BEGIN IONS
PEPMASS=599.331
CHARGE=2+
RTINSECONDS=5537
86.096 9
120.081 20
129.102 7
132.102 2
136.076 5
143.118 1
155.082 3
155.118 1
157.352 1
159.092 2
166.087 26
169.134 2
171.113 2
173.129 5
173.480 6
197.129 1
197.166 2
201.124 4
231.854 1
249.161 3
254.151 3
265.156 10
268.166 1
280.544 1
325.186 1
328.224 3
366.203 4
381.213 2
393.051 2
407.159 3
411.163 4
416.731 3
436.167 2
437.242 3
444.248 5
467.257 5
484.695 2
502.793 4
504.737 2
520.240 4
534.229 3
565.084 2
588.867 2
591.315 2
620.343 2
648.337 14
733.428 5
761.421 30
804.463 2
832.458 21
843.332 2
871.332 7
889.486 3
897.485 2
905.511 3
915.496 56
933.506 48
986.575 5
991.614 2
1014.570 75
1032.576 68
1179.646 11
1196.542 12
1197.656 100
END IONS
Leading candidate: KISDFGLATVF
Chance of being right: 99%
Molecular formula: C57H88N12O16
Intensity explained: 82%
Bond coverage: 7 of 10
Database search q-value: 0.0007
Species: Homo sapiens
Observed mass: 1196.647 Da
Peak annotations: [(86.096, "immonium L/I"), (120.081, "immonium F"), (143.118, "int(GL-CO)"), (166.087, "y1"), (171.113, "int(GL)"), (173.129, "int(IS-CO)"), (201.124, "int(IS)"), (265.156, "y2"), (366.203, "y3"), (381.213, "b7^2"), (407.159, "int(SDFG)"), (416.731, "b8^2"), (437.242, "y4"), (444.248, "b4"), (467.257, "b9^2"), (591.315, "b5"), (620.343, "a6"), (648.337, "b6"), (733.428, "a7"), (761.421, "b7"), (804.463, "a8"), (832.458, "b8"), (905.511, "a9"), (915.496, "b9-H2O"), (933.506, "b9"), (1014.570, "b10-H2O"), (1032.576, "b10"), (1197.656, "precursor")]

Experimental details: The sample analysed here came from Homo sapiens. Recorded for this sample: run type: fraction series; strain: SK-N-MC expressing HLA-A*02:01; material: cells; health: Ewing sarcoma; treatment: untreated; extract: HLA class I peptides (bb7.2 immunoprecipitation); fraction: 8. The analysis was done without digesting the sample with a protease. Source instrument: Orbitrap Fusion.